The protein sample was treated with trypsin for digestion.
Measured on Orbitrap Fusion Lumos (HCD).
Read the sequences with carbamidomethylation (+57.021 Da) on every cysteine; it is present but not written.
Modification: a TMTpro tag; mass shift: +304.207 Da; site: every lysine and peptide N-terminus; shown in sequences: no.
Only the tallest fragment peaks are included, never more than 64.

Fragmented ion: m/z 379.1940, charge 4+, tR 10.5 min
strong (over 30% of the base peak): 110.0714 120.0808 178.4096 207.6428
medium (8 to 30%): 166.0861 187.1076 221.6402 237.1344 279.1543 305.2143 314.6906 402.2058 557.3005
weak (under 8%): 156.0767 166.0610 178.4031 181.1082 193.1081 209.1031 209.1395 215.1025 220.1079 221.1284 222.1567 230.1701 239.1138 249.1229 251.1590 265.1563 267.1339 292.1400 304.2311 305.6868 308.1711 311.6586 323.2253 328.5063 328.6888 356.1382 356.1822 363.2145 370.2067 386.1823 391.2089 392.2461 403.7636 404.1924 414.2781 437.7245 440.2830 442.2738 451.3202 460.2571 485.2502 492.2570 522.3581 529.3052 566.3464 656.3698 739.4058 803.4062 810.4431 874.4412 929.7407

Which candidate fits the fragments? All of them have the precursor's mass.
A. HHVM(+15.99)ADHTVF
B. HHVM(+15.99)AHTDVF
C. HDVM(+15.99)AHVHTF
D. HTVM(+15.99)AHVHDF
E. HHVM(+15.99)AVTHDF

(C)
Matched b and y ions by option: 4 for A, 4 for B, 14 for C, 3 for D and 3 for E.

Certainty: 99%
Assigned peaks: imm. H = 110.0714, imm. F = 120.0808, y1 = 166.0861, int. AH-CO = 181.1082, int. DV-CO = 187.1076, int. AH = 209.1031, int. HV-CO = 209.1395, int. DV = 215.1025, b1^2 = 221.6402, int. HV = 237.1344, int. HT = 239.1138, y2-H2O = 249.1229, y2 = 267.1339, b2^2 = 279.1543, cleaved tag = 305.2143, int. AHV = 308.1711, y5-H2O^2 = 311.6586, b3^2 = 328.6888, int. M(+15.99)AH = 356.1382, y6^2 = 356.1822, y3-H2O = 386.1823, b4^2 = 402.2058, y3 = 404.1924, a1 = 414.2781, b5^2 = 437.7245, b1 = 442.2738, y4-H2O = 485.2502, a2 = 529.3052, b2 = 557.3005, b3 = 656.3698, b4-CH4SO = 739.4058, b4 = 803.4062, b5-CH4SO = 810.4431, b5 = 874.4412